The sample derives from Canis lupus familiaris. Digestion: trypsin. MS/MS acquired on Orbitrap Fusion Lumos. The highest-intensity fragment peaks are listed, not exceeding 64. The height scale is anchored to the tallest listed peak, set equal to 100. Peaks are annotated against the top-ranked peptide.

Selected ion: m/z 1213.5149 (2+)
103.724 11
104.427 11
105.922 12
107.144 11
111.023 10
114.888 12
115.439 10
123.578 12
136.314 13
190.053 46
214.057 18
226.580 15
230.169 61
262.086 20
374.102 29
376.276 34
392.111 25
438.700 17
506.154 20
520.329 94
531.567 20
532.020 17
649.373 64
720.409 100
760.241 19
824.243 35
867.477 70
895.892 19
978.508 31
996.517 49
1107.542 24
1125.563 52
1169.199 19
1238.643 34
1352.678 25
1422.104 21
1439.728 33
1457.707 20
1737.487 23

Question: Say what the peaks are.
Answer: y1 376.276, y3 520.329, y4 649.373, y5 720.409, y6 867.477, y7 996.517, y8 1125.563, y9 1238.643, y10 1352.678, y11 1439.728, b1 190.053, b6 824.243, y7-H2O 978.508, y8-H2O 1107.542, b6-CH4SO 760.241, M(+15.99)N internal 262.086, EDM(+15.99)-H2O internal 374.102, EDM(+15.99) internal 392.111, EDM(+15.99)N internal 506.154, whole tag 230.169

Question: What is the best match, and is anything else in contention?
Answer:
* (+42.01)-M(+15.99)EDM(+15.99)NEYSNIEEFAEGSK(+229.16)	99%

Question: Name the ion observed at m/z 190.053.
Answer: You are looking at b1 at m/z 190.053, which corresponds to the first residue (M), charge 1+.

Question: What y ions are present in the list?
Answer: y1, y3, y4, y5, y6, y7, y8, y9, y10 and y11.